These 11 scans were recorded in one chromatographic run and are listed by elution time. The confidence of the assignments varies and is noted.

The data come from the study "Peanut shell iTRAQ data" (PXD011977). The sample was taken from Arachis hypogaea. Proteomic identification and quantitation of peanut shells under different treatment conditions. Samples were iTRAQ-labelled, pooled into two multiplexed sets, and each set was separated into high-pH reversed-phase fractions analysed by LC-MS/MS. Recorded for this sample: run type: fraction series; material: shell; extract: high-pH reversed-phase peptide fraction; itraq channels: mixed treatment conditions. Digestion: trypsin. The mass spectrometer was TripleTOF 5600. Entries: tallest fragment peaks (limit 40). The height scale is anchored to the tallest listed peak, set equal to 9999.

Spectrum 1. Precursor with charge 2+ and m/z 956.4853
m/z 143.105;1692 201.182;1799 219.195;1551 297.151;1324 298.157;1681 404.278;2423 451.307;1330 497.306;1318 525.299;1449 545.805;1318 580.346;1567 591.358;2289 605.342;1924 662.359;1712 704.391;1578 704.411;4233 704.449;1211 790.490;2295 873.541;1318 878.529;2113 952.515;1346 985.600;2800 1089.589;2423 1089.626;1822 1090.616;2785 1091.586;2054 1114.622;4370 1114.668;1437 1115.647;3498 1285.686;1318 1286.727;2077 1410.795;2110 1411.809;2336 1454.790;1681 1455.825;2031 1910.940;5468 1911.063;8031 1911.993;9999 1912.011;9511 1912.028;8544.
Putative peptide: [+304.2054]-GYHMVSGAVDVGLFR
How sure: 60%
Other possibilities: anything else, 40%
Fragment assignments: 1912.011 precursor | 591.358 y5 | 662.359 b3 | 525.299 b2 | 497.306 a2

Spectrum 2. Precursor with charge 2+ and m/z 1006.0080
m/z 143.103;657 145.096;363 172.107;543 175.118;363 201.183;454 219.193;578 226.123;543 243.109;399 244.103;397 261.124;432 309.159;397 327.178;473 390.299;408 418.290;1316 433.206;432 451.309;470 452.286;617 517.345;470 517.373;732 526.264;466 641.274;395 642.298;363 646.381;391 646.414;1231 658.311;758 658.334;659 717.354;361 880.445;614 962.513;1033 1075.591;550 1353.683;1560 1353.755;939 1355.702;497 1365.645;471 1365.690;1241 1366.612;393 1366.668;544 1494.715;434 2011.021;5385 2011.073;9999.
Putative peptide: [+304.2054]-IVEPTTADESALSAFR
How sure: 90%
Fragment assignments: 2011.073 precursor | 418.290 b1 | 646.414 b3 | 517.373 b2 | 880.445 y8 | 1366.668 y13 M+1 | 1365.645 y13 | 1494.715 y14 | 390.299 a1 | 646.381 y6-H2O | 175.118 y1

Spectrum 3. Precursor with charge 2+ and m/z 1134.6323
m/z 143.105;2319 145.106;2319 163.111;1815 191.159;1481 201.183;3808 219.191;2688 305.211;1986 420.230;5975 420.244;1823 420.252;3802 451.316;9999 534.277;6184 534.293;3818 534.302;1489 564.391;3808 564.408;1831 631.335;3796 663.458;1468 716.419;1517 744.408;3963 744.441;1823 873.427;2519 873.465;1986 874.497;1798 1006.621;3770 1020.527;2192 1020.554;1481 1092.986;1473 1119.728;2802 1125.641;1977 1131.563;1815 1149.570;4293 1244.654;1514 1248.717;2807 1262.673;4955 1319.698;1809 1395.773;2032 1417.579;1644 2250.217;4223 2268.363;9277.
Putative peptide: [+304.2054]-DNPIEFELGTGQVIK[+304.2054]
How sure: 99%
Fragment assignments: 451.316 y1 | 534.277 b2 | 1262.673 b8 | 1149.570 b7 | 744.408 b4 | 631.335 b3 | 1006.621 y7 | 1248.717 y9 | 1119.728 y8 | 1020.527 b6 | 1395.773 y10 | 305.211 tag ion | 873.465 b5 | 1125.641 precursor-H2O²⁺ | 564.408 y2 | 420.244 b1 | 1131.563 b7-H2O | 1319.698 b9 | 716.419 a4 | 1244.654 b8-H2O | 663.458 y3

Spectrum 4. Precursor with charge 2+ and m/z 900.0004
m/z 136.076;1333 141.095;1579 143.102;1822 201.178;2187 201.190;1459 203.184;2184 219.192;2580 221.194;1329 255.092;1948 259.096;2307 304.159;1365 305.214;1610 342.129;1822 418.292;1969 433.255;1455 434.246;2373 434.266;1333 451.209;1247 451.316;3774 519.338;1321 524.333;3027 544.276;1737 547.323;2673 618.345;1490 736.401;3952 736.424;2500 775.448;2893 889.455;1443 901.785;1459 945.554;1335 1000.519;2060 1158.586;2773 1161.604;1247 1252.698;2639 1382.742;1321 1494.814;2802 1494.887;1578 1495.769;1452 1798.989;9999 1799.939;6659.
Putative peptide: [+304.2054]-ELPEDLFTVK[+304.2054]
How sure: 90%
Fragment assignments: 451.316 y1 | 547.323 b2 | 1252.698 y8 | 434.246 b1 | 305.214 tag ion | 618.345 y8-NH3²⁺ | 519.338 a2

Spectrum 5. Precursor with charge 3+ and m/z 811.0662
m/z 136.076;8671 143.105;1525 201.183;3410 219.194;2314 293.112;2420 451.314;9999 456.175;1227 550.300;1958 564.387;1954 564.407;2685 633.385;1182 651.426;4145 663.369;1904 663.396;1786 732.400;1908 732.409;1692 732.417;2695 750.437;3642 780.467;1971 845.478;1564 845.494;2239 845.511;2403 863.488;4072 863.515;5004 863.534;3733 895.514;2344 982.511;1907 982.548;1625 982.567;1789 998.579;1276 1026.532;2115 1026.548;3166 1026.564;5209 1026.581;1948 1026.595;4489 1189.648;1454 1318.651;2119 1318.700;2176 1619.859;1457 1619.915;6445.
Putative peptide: [+304.2054]-STGISLYYEMSDESLK[+304.2054]
How sure: 99%
Fragment assignments: 451.314 y1 | 136.076 immonium Y | 863.515 b6 | 651.426 y3 | 750.437 b5 | 732.417 b5-H2O | 564.407 y2 | 293.112 int(YE) | 845.511 b6-H2O | 895.514 y5 | 1318.700 b9 | 780.467 y4 | 550.300 b3 | 1026.581 b7 | 663.396 b4 | 982.548 y6 | 1189.648 b8 | 998.579 a7 | 456.175 int(YYE)

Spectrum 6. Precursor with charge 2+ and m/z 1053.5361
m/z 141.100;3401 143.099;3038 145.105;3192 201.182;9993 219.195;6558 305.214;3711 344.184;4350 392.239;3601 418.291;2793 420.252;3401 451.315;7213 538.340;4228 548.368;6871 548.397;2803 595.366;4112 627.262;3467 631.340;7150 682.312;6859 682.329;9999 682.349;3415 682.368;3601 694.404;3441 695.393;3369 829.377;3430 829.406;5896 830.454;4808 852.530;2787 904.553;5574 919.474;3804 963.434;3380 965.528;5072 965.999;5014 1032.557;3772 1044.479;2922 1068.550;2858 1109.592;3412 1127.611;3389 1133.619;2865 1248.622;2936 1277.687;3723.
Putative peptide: [+304.2054]-DFDFPPFDAVEAK[+304.2054]
How sure: 90%
Fragment assignments: 682.329 b3 | 451.315 y1 | 829.406 b4 | 919.474 y6-NH3 | 1277.687 y9 | 305.214 tag ion | 392.239 a1 | 420.252 b1

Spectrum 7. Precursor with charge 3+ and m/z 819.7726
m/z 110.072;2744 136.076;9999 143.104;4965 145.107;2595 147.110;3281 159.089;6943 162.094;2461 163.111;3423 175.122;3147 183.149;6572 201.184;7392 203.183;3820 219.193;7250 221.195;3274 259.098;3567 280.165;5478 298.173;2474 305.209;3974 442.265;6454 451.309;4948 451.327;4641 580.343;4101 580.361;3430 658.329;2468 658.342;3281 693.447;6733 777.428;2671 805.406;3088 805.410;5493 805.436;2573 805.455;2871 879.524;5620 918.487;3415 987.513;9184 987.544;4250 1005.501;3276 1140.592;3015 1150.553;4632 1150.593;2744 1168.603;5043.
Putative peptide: [+304.2054]-HSEFISYPISLWIEK[+304.2054]
How sure: 99%
Fragment assignments: 136.076 immonium Y | 987.513 b6-H2O | 159.089 immonium W | 693.447 y3 | 442.265 b1 | 879.524 y4 | 805.410 b4 | 280.165 int(PIS-H2O) | 1168.603 b7 | 451.327 y1 | 305.209 tag ion | 580.361 y2 | 918.487 b5 | 658.342 b3 | 1005.501 b6 | 1140.592 a7 | 110.072 immonium H | 1150.593 b7-H2O | 777.428 a4 | 298.173 int(PIS)

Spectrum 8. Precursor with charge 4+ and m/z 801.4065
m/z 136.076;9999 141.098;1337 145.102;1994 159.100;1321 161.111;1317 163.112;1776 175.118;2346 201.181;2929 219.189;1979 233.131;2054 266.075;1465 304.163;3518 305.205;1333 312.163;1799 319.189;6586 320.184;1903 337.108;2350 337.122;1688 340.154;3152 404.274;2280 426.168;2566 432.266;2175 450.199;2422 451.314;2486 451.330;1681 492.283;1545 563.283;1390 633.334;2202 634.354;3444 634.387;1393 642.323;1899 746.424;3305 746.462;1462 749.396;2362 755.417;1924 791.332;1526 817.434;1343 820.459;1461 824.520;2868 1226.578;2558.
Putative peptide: [+304.2054]-VDNLPENVEATTDVTYDVVPYLK[+304.2054]
How sure: 60%
Other possibilities: anything else, 40%
Fragment assignments: 136.076 immonium Y | 746.424 b4 | 824.520 y4 | 451.314 y1 | 404.274 b1 | 633.334 b3 | 305.205 tag ion

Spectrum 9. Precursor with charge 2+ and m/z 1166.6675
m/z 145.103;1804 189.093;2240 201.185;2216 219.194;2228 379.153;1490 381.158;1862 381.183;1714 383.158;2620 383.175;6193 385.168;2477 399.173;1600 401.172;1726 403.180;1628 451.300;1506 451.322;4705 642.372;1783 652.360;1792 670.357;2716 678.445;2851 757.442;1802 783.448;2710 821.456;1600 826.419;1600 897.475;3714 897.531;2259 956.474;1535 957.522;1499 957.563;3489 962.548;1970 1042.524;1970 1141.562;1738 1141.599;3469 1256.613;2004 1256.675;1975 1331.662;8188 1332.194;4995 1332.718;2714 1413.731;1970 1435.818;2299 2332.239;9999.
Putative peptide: [+304.2054]-TTYLNPFDATLLGAVK[+304.2054]
How sure: 90%
Fragment assignments: 451.322 y1 | 897.475 b5 | 1141.599 b7 | 678.445 y4 | 670.357 b3 | 783.448 b4 | 1435.818 y11 | 1256.675 b8 | 652.360 b3-H2O | 642.372 a3

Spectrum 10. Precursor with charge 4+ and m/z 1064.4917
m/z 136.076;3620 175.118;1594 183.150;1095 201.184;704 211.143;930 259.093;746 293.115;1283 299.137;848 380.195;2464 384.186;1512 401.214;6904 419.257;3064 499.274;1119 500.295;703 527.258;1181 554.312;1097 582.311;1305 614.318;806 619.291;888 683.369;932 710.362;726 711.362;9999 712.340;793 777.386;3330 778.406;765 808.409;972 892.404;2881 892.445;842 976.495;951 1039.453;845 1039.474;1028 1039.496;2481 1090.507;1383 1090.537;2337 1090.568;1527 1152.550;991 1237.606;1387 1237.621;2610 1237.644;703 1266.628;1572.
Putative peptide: [+304.2054]-NYEPPANFYYEVNDDSPIVQDDVNLFDYNVPER
How sure: 99%
Fragment assignments: 711.362 b3 | 401.214 y3 | 136.076 immonium Y | 777.386 y6 | 419.257 b1 | 892.404 y7 | 1237.621 b8 | 380.195 y6-H2O²⁺ | 1090.537 b7 | 175.118 y1 | 1266.628 y10 | 384.186 y3-NH3 | 582.311 b2 | 293.115 int(YE) | 527.258 int(PPANF) | 554.312 a2 | 183.150 int(PI-CO) | 1039.474 y8 | 1152.550 y9 | 808.409 b4 | 976.495 b6 | 683.369 a3 | 211.143 int(PI) | 614.318 y5 | 500.295 y4

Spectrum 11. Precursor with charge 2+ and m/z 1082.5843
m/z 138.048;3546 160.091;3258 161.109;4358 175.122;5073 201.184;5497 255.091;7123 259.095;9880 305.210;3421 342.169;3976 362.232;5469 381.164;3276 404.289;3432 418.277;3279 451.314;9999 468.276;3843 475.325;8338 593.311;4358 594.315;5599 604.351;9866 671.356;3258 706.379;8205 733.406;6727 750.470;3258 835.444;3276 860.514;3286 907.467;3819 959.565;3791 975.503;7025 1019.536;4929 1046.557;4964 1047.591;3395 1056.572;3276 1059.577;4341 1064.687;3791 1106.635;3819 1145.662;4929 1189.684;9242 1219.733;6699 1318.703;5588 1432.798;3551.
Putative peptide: [+304.2054]-GLEELEAVLAELGYTPR
How sure: 99%
Fragment assignments: 259.095 int(EE) | 604.351 b3 | 1189.684 y11 | 475.325 b2 | 706.379 y6 | 975.503 b6 | 733.406 b4 | 1318.703 y12 | 362.232 b1 | 175.122 y1 | 1046.557 b7 | 1019.536 y9 | 1145.662 b8 | 593.311 y5 | 305.210 tag ion | 835.444 y7